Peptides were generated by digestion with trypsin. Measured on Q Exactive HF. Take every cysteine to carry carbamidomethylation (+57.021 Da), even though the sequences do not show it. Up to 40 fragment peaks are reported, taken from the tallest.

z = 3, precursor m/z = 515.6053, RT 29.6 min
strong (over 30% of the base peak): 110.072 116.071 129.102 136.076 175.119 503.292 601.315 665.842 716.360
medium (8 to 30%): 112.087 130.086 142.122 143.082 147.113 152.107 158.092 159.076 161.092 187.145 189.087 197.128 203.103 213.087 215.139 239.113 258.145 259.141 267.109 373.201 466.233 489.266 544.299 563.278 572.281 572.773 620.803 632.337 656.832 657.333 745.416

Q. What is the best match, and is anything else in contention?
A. LTENGRELEGAVTR (0.99)

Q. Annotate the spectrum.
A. 175.119 [y1]; 503.292 [y5]; 632.337 [y6]; 745.416 [y7]; 544.299 [y10²⁺]; 601.315 [y11²⁺]; 665.842 [y12²⁺]; 716.360 [y13²⁺]; 215.139 [b2]; 158.092 [y1-NH3]; 259.141 [y2-NH3]; 656.832 [y12-H2O²⁺]; 657.333 [y12-NH3²⁺]; 197.128 [b2-H2O]; 187.145 [a2]; 112.087 [R-NH3 immonium]